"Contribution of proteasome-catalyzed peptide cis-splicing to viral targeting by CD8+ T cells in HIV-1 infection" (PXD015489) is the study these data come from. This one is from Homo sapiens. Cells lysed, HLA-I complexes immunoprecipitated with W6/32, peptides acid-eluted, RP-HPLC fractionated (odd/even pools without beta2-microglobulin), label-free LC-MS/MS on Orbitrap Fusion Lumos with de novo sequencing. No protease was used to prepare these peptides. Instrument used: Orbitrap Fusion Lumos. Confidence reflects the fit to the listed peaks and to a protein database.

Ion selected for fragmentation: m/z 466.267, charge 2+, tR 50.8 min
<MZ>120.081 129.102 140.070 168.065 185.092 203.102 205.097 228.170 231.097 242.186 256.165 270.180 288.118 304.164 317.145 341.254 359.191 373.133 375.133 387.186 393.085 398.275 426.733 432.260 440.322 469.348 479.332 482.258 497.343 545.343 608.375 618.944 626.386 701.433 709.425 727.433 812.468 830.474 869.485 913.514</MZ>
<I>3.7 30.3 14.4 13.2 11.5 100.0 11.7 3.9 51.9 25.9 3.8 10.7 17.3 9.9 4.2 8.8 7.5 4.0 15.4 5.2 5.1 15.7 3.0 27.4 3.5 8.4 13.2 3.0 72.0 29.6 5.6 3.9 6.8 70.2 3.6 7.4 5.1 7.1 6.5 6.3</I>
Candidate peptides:
1) TEGVIKVW 99%
Mods: none
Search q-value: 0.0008
Source protein: Serine/threonine-protein kinase SMG1 (SMG1, Q96Q15)
Order taken from the database: none
Identified fragments:
203.102,a2
205.097,y1
228.170,int KV
231.097,b2
242.186,int IK
270.180,int GVI
288.118,b3
304.164,y2
341.254,int VIK
359.191,a4
387.186,b4
398.275,int GVIK
432.260,y3
440.322,int VIKV
482.258,b5-H2O
545.343,y4
701.433,y6
709.425,b7-H2O
727.433,b7
812.468,y7-H2O
830.474,y7